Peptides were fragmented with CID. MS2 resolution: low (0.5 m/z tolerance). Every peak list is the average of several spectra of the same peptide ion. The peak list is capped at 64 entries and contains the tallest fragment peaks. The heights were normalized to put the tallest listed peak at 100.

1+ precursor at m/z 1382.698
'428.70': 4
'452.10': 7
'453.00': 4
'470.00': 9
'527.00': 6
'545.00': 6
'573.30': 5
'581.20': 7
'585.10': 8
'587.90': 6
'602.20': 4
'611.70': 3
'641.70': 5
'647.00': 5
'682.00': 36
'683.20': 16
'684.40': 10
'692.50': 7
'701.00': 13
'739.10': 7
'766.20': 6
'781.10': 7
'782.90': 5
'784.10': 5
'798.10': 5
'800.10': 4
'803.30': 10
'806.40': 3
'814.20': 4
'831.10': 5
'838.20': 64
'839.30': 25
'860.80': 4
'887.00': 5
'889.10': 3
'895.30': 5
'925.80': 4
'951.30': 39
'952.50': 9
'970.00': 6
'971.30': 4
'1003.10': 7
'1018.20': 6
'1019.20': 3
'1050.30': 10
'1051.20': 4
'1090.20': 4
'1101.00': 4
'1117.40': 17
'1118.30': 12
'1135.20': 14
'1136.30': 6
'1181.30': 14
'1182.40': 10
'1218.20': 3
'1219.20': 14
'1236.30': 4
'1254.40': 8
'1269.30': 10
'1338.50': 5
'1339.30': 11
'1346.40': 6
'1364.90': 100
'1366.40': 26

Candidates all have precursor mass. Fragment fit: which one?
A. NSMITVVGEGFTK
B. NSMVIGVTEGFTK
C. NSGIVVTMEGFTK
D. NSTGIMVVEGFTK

Answer B: NSMVIGVTEGFTK.

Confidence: 0.99
Peaks accounted for: y_6 at 682.00 | y_8 at 838.20 | y_9 at 951.30 | y_10 at 1050.30 | y_11 at 1181.30 | b_7 at 701.00 | b_11 at 1135.20 | b_11-H2O at 1117.40 | y_8 iso1 at 839.30 | y_10 iso1 at 1051.20 | b_11-H2O iso1 at 1118.30 | b_11 iso1 at 1136.30 | y_11 iso1 at 1182.40